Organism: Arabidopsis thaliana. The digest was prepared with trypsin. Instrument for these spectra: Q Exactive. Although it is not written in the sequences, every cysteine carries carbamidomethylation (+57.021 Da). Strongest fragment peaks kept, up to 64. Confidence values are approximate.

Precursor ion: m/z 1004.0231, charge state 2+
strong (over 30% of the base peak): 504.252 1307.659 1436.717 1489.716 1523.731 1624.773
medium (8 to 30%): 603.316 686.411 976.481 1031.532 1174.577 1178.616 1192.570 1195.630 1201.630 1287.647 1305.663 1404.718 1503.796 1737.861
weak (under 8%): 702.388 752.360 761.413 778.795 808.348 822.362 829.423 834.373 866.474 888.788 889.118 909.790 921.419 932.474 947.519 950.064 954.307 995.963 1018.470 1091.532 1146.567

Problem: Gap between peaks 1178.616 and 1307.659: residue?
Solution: The distance between the peaks is 129.043, which fits the residue mass of glutamate (E), 129.043.

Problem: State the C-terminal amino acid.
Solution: Residue: methionine (M).

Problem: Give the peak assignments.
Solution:
| m/z | ion |
|---|---|
| 504.252 | y4 |
| 603.316 | y5 +V |
| 702.388 | y6 +V |
| 1031.532 | y9 +DTL |
| 1178.616 | y10 +F |
| 1307.659 | y11 +E |
| 1436.717 | y12 +E |
| 1523.731 | y13 +S |
| 1624.773 | y14 +T |
| 1737.861 | y15 +L |
| 829.423 | b8 |
| 976.481 | b9 +F |
| 1091.532 | b10 +D |
| 1192.570 | b11 +T |
| 1305.663 | b12 +L |
| 1404.718 | b13 +V |
| 1503.796 | b14 +V |
| 1174.577 | b11-18 |
| 1287.647 | b12-18 |

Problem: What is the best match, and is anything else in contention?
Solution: LGVLTSEEFDTLVVPEKM
Assignment confidence: 0.99

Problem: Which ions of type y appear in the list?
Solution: y4, y5, y6, y9, y10, y11, y12, y13, y14 and y15.

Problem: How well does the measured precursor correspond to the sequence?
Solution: By calculation the m/z is 1004.0214, which means an error of +1.7 ppm.

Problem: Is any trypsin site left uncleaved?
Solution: 1 in total, after K17.

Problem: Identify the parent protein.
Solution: Fumarate hydratase 2 (FUM2, Q9FI53), residues 477 to 494; number of other genes with the same peptide: 1.